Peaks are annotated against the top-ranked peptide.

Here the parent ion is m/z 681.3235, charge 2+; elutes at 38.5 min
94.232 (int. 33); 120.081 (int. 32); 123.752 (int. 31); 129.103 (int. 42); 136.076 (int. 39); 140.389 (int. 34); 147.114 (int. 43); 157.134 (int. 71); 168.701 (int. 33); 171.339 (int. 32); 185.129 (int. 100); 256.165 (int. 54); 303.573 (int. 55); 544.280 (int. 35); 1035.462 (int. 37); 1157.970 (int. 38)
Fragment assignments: 147.114: y1 +K | 544.280: y4 +YFS | 1035.462: y8 | 185.129: b2 +AL | 256.165: b3 +A | 129.103: y1-H2O | 157.134: a2 | 120.081: immonium F | 136.076: immonium Y
Candidates:
#1 ALAAEM[+15.9949]TNYFSK 90%
Modified residues: oxidation on M6 | Molecular formula: C60H92N14O20S | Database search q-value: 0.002 | From protein: Activating signal cointegrator 1 complex subunit 3 (ascc3, E1BNG3) | Residues: 541-552 | Observed mass: 1360.632 Da

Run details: The biological source of the sample is Bos taurus. Recorded for this sample: strain: German Holstein; material: kidney cortex and medulla; medium: total mixed ration, 15% crude protein. Enzyme: trypsin. Analysis was carried out on Q Exactive HF.